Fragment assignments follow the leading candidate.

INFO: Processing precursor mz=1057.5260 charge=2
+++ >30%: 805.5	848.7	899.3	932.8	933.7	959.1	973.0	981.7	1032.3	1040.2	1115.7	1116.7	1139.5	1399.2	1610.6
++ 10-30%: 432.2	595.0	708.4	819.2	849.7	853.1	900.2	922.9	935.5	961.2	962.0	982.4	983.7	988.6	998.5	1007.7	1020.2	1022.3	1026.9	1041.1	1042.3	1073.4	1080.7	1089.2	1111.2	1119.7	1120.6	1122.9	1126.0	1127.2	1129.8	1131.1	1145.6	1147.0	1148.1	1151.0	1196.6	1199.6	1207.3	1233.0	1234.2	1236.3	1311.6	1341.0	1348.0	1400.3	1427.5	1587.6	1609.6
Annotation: 432.2 [y4] | 981.7 [y9] | 1080.7 [y10] | 899.3 [y16 2+] | 1022.3 [y18 2+]
Ranking:
1. AVFPIYLDDVYESAVDAAR: 0.90
Theoretical neutral mass: 2113.0368 Da
Mass error: +0.3 ppm
Matched intensity: 13%
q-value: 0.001
Protein: WASH complex subunit 4 (WASHC4, A0A3Q2IAN7)
Residues: 611-629
Observed mass: 2113.037 Da

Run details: The sample originates from Equus caballus. The sample was digested using trypsin. Acquisition was done on Orbitrap Fusion. Fragment masses are of low resolution, good to about 0.5 m/z.